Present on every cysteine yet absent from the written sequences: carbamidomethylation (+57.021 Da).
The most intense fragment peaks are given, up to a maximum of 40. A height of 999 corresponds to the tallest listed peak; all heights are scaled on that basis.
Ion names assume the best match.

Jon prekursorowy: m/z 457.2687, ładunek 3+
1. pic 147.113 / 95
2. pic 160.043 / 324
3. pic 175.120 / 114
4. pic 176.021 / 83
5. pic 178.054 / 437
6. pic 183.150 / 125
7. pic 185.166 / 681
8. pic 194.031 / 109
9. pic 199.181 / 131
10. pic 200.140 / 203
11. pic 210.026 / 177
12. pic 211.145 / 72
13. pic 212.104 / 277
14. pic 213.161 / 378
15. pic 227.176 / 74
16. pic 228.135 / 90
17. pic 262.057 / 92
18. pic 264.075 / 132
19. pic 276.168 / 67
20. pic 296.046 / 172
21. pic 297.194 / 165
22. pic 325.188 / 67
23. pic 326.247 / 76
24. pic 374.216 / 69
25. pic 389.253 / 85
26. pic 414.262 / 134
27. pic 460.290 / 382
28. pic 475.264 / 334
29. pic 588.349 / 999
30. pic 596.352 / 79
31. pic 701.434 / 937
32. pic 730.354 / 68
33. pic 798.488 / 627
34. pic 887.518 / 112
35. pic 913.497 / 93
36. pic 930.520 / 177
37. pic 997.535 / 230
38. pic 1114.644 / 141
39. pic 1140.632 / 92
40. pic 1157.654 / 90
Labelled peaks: [(147.113, "y1 +K"), (596.352, "y5"), (930.520, "y7 +YK(carb)"), (1157.654, "y9 +NI"), (213.161, "b2 +LV"), (913.497, "y7-NH3"), (185.166, "a2")]
Rank 1: LVNIYK(carb)NVVHK (25%); alternatively something unlisted (75%)
Precursor neutral mass: 1368.784 Da

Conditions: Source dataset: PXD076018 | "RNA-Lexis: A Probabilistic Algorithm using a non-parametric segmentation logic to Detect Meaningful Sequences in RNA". The sample analysed here came from Homo sapiens. The protease here was trypsin. Data acquired on Orbitrap Exploris 480. Multiply charged fragments may be listed at their singly charged m/z, since the data were charge-deconvoluted.